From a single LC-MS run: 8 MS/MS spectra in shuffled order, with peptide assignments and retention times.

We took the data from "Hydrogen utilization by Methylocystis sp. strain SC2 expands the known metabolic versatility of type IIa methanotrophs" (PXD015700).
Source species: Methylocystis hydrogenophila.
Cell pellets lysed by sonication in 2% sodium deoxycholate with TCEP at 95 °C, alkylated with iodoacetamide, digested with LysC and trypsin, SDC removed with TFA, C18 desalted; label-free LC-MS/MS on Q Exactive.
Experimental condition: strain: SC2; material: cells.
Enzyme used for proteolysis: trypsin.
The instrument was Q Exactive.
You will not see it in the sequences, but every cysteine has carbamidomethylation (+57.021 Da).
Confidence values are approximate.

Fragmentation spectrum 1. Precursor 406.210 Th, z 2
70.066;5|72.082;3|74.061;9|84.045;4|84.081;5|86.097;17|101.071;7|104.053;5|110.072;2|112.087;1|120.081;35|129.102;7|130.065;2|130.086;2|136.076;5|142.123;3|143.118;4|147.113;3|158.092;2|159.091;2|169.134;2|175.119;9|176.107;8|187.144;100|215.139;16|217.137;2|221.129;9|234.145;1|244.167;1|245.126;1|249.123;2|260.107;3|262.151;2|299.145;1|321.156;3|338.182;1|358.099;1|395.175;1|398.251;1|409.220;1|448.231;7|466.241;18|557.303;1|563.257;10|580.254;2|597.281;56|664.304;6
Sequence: TIMGAYR
Conf.: 0.99
Fragment ions:
187.14,a2
597.28,y5
466.24,y4
86.10,imm(L/I)
215.14,b2
74.06,a1
175.12,y1
448.23,y4-H2O
104.05,imm(M)
136.08,imm(Y)
321.16,y2-NH3
260.11,internal MGA
580.25,y5-NH3
158.09,y1-NH3
338.18,y2
299.15,y5++
112.09,imm(R-NH3)
409.22,y3
Elution time: 32.7 minutes

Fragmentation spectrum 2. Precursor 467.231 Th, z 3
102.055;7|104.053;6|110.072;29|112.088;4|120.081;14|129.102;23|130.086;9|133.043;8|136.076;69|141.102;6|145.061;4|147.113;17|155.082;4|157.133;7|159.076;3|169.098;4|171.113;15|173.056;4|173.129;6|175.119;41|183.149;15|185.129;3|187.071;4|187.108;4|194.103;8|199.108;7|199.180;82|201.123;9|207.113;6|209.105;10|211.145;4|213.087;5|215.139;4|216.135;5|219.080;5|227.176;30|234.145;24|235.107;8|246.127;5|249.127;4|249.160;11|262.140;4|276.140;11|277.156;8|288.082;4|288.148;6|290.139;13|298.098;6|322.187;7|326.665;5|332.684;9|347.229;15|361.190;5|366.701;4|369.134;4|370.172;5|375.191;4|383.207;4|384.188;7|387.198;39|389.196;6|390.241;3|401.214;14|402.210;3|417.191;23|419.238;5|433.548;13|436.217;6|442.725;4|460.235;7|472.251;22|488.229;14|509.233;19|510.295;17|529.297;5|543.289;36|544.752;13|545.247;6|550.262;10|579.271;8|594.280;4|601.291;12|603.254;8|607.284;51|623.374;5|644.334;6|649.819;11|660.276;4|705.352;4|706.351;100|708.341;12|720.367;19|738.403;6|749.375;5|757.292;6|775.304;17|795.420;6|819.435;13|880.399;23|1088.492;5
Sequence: TPIAHCLGYPDR
Conf.: 0.99
Fragment ions:
136.08,imm(Y)
607.28,y5
175.12,y1
387.20,y3
110.07,imm(H)
880.40,y7
509.23,y8++
720.37,y6
171.11,a2
433.55,y11+++
544.75,y9++
601.29,y10++
649.82,y11++
550.26,y4
194.10,y3++
133.04,imm(C(cam))
579.27,internal PIAHC
199.11,b2
322.19,internal IAH
370.17,y3-NH3
419.24,internal PIAH
1088.49,y9
369.13,internal AHC
112.09,imm(R-NH3)
Elution time: 40.4 minutes

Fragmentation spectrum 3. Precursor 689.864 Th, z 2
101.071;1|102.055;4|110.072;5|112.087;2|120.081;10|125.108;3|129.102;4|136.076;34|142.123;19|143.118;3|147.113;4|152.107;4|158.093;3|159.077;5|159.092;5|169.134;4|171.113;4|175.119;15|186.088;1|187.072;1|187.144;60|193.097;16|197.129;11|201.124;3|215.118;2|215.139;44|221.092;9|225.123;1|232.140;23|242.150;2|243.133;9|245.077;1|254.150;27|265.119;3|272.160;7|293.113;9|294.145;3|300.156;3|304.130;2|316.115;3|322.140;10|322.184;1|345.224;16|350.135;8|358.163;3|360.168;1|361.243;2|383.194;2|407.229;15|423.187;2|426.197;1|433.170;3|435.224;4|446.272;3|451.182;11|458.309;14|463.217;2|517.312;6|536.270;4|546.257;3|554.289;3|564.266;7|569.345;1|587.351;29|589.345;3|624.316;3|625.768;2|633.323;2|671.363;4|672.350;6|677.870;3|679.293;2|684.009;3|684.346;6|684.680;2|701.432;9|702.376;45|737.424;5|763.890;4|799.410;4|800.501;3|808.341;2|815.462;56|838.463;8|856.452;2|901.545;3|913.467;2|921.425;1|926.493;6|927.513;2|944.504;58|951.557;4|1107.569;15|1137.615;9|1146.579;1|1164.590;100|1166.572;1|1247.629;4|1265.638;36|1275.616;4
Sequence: ITGYELDEIIGR
Conf.: 0.99
Fragment ions:
1164.59,y10
187.14,a2
944.50,y8
815.46,y7
702.38,y6
215.14,b2
1265.64,y11
136.08,imm(Y)
587.35,y5
254.15,b3-H2O
232.14,y2
193.10,internal GY-CO
345.22,y3
1107.57,y9
175.12,y1
407.23,a4
458.31,y4
451.18,internal TGYE
197.13,b2-H2O
322.14,internal TGY
221.09,internal GY
293.11,internal YE
350.14,internal GYE
564.27,b5
272.16,b3
926.49,y8-H2O
159.08,internal TG
171.11,internal IG
536.27,a5
435.22,b4
102.06,imm(E)
1247.63,y11-H2O
158.09,y1-NH3
265.12,internal YE-CO
143.12,internal IG-CO
624.32,y11-H2O++
554.29,y9++
546.26,b5-H2O
358.16,internal ELD
304.13,internal TGY-H2O
633.32,y11++
463.22,internal GYEL
112.09,imm(R-NH3)
1146.58,y10-H2O
921.43,b8
569.35,y5-H2O
245.08,internal DE
Looks chimeric with: LEGELTGGVYTLK [z=2] - y1 147.11, b2 243.13, b3 300.16, y3 361.24, y7 737.42, y8 838.46, y9 951.56, y11 1137.62
Elution time: 81.7 minutes

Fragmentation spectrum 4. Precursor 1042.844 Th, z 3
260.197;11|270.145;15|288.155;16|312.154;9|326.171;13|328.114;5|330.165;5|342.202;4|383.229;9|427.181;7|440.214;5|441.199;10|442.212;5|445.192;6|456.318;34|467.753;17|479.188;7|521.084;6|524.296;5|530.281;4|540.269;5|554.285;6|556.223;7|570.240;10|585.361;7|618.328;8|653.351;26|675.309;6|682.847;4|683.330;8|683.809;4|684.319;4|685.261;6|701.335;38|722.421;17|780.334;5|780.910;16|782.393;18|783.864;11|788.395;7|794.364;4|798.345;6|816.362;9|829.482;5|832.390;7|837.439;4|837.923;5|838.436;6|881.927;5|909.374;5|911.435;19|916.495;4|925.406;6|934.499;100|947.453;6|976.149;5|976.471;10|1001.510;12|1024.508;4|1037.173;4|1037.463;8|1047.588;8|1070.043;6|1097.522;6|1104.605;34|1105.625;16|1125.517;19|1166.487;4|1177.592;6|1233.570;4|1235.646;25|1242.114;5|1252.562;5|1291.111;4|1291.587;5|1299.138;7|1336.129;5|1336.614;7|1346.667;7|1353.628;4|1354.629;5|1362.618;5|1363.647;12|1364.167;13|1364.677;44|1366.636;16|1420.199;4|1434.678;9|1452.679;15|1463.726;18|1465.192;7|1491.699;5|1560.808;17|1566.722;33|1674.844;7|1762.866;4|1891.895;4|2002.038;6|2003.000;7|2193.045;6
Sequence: SISLEDQSQHPMVNPVEMGLPDHEPVLK
Conf.: 0.99
Fragment ions:
934.50,y8
1364.68,y12
456.32,y4
1104.61,y10
1566.72,b14
1235.65,y11
1125.52,b10
1463.73,y26++
467.75,y8++
1560.81,y14
722.42,y6
288.16,b3
780.91,y14++
1452.68,b13
270.15,b3-H2O
326.17,internal PVE
1363.65,y24++
1001.51,y18++
783.86,b14++
260.20,y2
1434.68,b13-H2O
383.23,b4-H2O
312.15,internal SLE-H2O
1047.59,y9
618.33,y11++
1299.14,y23++
1346.67,y12-H2O
479.19,internal PDHE
832.39,b15++
1674.84,y15
585.36,y5
1097.52,a10
1070.04,y19++
1177.59,y21++
2002.04,y18
2193.05,b20
675.31,internal PDHEPV
445.19,internal SLED
837.92,y15++
524.30,y9++
1354.63,y24-H2O++
881.93,b16++
330.17,internal SLE
442.21,internal PMVN
440.21,internal NPVE
1353.63,b12
1762.87,b16
916.50,y8-H2O
1420.20,y25++
1037.17,precursor-NH3+++
837.44,y7
682.85,y12++
530.28,b5
1891.90,b17
Elution time: 80.5 minutes

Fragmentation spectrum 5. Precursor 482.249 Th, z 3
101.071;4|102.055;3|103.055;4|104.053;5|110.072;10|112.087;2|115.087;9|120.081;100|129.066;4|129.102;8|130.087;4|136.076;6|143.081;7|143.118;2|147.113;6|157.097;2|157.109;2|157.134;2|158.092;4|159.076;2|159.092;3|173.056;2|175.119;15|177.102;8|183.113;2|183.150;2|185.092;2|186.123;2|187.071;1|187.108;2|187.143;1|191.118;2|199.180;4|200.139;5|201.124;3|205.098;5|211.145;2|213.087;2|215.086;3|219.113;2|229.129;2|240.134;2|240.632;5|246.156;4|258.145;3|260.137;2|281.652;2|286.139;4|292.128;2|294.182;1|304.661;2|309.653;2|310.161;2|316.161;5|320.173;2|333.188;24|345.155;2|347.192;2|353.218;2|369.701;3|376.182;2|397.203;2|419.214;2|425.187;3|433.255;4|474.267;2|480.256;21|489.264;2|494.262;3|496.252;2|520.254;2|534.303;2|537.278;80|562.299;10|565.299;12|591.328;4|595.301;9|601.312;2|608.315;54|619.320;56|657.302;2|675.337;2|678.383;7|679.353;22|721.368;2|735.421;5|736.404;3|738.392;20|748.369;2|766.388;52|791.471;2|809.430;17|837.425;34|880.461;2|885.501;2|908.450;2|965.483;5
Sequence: RYLEGFAAGFSAR
Conf.: 0.99
Fragment ions:
120.08,imm(F)
537.28,y5
619.32,b5
608.32,y6
766.39,b6
837.43,b7
333.19,y3
679.35,y7
480.26,y4
738.39,a6
809.43,a7
175.12,y1
562.30,b4
115.09,internal AA-CO
177.10,internal GF-CO
143.08,internal AA
136.08,imm(Y)
316.16,y3-NH3
965.48,b9
205.10,internal GF
240.63,y4++
129.07,internal AG
158.09,y1-NH3
433.26,b3
246.16,y2
591.33,a5
101.07,internal AG-CO
102.06,imm(E)
520.25,y5-NH3
229.13,y2-NH3
159.08,internal SA
534.30,a4
260.14,y5-H2O++
191.12,internal FA-CO
320.17,b2
219.11,internal FA
419.21,b7++
281.65,b4++
601.31,b5-H2O
112.09,imm(R-NH3)
310.16,b5++
292.13,internal GFS
157.11,y1-H2O
304.66,y6++
187.07,internal EG
Elution time: 63.0 minutes

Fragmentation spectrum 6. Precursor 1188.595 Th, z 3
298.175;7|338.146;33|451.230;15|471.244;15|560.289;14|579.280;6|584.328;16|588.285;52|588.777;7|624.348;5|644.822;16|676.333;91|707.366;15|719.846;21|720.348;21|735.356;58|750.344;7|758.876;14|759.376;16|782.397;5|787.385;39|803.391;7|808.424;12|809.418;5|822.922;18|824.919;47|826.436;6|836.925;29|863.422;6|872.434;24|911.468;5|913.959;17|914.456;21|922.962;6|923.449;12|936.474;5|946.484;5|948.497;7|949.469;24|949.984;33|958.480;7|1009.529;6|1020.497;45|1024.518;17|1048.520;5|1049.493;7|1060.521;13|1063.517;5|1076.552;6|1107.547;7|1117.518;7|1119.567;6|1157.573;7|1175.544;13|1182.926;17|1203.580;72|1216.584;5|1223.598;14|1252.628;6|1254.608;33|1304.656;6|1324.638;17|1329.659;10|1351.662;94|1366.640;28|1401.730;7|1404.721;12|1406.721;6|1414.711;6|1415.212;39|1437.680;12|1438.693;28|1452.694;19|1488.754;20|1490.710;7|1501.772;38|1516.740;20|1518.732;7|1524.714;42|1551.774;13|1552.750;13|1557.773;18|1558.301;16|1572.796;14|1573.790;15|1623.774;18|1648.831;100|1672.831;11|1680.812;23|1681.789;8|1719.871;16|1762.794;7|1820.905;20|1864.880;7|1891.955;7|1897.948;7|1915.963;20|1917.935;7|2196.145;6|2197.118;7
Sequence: AHELHFPLDDIIDGVATAPLSPPHPDFVQAMGR
Conf.: 0.99
Fragment ions:
1648.83,y15
1351.66,y12
676.33,y12++
735.36,b6
588.29,b5
824.92,y15++
1020.50,y9
787.39,b14++
1415.21,y27++
1501.77,b28++
338.15,b3
1254.61,y11
836.93,b15++
1438.69,y13
872.43,b16++
949.47,b18-H2O++
720.35,y13++ M+1
914.46,b17-H2O++ M+1
719.85,y13++
1488.75,y28++
1820.91,y17
1915.96,b18
1516.74,b13
913.96,b17-H2O++
1024.52,y20++
1182.93,precursor-NH3+++
644.82,b11++
759.38,b13++ M+1
1719.87,y16
1573.79,b14
707.37,a6
451.23,b4
758.88,b13++
1175.54,b10
1551.77,y14
1060.52,b9
923.45,y8
808.42,y7
1672.83,b15
1157.57,y10
1891.96,y18
958.48,b18++
298.18,internal PLS
1897.95,b18-H2O
1401.73,b12
579.28,y10++
1406.72,y27-NH3++
922.96,b17++
1252.63,y24++
863.42,b16-H2O++
946.48,y18++
Elution time: 110.9 minutes

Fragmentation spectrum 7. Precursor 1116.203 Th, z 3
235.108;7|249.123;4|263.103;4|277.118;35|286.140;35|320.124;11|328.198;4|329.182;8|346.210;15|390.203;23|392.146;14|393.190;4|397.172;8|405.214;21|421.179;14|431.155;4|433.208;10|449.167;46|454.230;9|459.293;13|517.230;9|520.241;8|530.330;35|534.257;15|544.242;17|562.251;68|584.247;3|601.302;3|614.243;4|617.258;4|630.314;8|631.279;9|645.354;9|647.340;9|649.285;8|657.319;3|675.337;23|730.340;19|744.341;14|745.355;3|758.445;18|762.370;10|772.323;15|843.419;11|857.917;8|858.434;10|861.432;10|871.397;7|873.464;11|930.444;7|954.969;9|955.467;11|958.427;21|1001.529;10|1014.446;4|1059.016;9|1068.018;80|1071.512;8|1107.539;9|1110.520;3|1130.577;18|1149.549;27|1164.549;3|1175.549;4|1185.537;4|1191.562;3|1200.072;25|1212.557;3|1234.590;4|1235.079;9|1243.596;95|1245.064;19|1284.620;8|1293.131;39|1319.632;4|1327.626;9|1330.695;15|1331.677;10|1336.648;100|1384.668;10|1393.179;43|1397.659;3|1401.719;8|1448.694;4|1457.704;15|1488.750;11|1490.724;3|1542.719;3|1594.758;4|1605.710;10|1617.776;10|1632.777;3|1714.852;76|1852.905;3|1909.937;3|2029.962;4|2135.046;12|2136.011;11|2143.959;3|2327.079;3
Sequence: IGDFEISVSTYPEGHPESASIEQDLDALQAK
Conf.: 0.99
Fragment ions:
1336.65,y25++
1243.60,y23++
1068.02,y20++
1714.85,y16
562.25,b5
449.17,internal GDFE
1393.18,y26++
1293.13,y24++
277.12,internal FE
530.33,y5
286.14,b3
1149.55,y21++
1200.07,y22++
390.20,internal FEI
675.34,b6
405.21,a4
758.45,y7
1130.58,y10
544.24,b5-H2O
1457.70,y27++
346.21,y3
534.26,a5
1330.70,y12
392.15,internal DFE
459.29,y4
2135.05,y20
873.46,y8
955.47,y18++ M+1
843.42,b8-H2O
320.12,internal GDF
1488.75,y14
433.21,b4
762.37,b7
861.43,b8
1001.53,y9
1617.78,y15
1235.08,y23-NH3++
647.34,a6
645.35,y6
1059.02,y20-H2O++
1327.63,y25-H2O++
954.97,y18++
329.18,y3-NH3
1401.72,y13
857.92,y16++
1284.62,y24-NH3++
930.44,b9-H2O
235.11,internal DF-CO
263.10,internal DF
1448.69,y27-H2O++
1234.59,y23-H2O++
328.20,y3-H2O
249.12,internal FE-CO
1191.56,y22-NH3++
1212.56,b11
1164.55,b22-H2O++
1632.78,b15
1110.52,precursor-NH3+++
657.32,b6-H2O
Elution time: 96.6 minutes

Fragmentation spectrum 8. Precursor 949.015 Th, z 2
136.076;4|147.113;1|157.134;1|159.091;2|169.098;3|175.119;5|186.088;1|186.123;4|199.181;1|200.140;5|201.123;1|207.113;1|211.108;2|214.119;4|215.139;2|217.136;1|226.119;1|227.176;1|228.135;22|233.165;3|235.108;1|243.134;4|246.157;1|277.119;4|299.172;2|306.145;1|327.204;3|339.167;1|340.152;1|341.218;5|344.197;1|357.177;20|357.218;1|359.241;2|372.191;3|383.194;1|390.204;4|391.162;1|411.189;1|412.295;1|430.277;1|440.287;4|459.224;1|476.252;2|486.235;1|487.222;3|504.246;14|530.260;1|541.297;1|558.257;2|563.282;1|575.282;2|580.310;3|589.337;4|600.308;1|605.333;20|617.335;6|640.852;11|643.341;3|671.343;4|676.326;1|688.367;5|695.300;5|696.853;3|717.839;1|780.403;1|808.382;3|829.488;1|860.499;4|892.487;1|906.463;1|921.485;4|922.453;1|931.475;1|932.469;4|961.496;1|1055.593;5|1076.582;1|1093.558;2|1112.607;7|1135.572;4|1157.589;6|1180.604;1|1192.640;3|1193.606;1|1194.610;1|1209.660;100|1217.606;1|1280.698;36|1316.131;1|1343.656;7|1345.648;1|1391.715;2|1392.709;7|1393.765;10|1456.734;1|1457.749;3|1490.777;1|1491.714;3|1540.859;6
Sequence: NLEFIAPGPEQSALALAR
Conf.: 0.99
Fragment ions:
1209.66,y12
1280.70,y13
228.14,b2
357.18,b3
605.33,y12++
504.25,b4
640.85,y13++
1112.61,y11
1540.86,y15
617.34,b5
200.14,a2
688.37,b6
175.12,y1
1055.59,y10
243.13,internal LE
277.12,internal EF
671.34,b6-NH3
589.34,a5
390.20,internal LEF
921.49,b9-H2O
487.22,b4-NH3
1192.64,y12-NH3
372.19,internal LEF-H2O
169.10,internal AP
476.25,a4
359.24,y3
215.14,internal LE-CO
211.11,b2-NH3
246.16,y2
829.49,y8
430.28,y4
226.12,internal APG
600.31,b5-NH3
340.15,b3-NH3
486.24,b4-H2O
339.17,b3-H2O
Elution time: 93.2 minutes